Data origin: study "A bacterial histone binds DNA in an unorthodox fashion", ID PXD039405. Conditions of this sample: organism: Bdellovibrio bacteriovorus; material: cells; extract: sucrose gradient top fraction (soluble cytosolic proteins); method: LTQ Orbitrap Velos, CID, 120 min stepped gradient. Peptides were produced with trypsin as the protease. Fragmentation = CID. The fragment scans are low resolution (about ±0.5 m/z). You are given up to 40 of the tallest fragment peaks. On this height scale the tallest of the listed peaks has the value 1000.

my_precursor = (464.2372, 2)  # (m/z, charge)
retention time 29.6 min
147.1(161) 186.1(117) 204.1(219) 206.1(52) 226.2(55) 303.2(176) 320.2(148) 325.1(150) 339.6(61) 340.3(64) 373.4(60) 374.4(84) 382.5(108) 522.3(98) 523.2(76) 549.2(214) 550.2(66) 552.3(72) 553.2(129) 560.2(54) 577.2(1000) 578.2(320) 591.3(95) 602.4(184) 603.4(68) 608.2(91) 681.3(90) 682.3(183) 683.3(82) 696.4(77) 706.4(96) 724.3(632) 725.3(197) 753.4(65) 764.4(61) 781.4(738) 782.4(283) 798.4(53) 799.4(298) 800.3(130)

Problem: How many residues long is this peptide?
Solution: Peptide length = 7 residues.

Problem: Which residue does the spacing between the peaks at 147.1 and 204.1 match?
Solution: The distance between the peaks is 57.0, which fits the residue mass of glycine (G), 57.0.

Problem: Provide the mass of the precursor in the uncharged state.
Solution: 926.460 Da, found by subtracting 1.00728 from the m/z and multiplying the difference by 2.

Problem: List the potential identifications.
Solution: {"YRQEFGK": "98%"}

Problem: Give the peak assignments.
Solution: y1 = 147.1, y2-H2O = 186.1, y2 = 204.1, b2-NH3 = 303.2, b2 = 320.2, a4 = 549.2, b4-NH3 = 560.2, b4 = 577.2, b4 isotope = 578.2, y5-NH3 = 591.3, y5 = 608.2, a5 = 696.4, b5-H2O = 706.4, b5 = 724.3, b5 isotope = 725.3, a6 = 753.4, b6 = 781.4, b6 isotope = 782.4

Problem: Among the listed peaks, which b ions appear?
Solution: b2, b4, b5 and b6.